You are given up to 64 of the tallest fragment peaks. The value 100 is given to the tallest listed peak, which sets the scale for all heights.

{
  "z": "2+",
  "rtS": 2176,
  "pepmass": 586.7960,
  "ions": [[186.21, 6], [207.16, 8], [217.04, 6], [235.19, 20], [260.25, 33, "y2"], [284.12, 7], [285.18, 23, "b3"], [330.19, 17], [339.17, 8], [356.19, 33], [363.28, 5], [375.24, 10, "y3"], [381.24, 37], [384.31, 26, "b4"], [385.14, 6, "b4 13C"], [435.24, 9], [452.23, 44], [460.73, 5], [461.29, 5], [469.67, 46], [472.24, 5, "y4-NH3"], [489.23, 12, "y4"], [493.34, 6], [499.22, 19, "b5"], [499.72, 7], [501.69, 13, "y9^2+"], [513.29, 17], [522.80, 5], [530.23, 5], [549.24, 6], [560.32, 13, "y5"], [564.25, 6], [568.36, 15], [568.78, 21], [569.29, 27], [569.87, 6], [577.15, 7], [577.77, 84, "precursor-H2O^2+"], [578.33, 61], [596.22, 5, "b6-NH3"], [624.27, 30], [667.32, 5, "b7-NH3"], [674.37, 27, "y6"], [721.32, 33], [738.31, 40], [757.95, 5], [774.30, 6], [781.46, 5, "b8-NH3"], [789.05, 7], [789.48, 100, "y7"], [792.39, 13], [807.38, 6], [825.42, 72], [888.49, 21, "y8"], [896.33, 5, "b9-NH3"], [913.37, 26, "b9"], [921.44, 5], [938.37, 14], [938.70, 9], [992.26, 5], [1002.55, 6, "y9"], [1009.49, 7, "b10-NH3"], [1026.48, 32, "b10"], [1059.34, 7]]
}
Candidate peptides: {"LGNVDNANDIK": 0.99}
Formula: C48H81N15O19 | Calculated monoisotopic mass: 1171.5833 Da | Precursor error: -5.0 ppm | Bonds covered: 9 of 10 | Taxon: Prymnesium parvum | Neutral mass: 1171.577 Da

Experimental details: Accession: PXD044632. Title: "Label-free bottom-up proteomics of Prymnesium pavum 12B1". Derived from Prymnesium parvum. The protease used was trypsin. Note that the data were acquired on Orbitrap Fusion with CID fragmentation. Expect fragment mass errors of up to 0.5 m/z.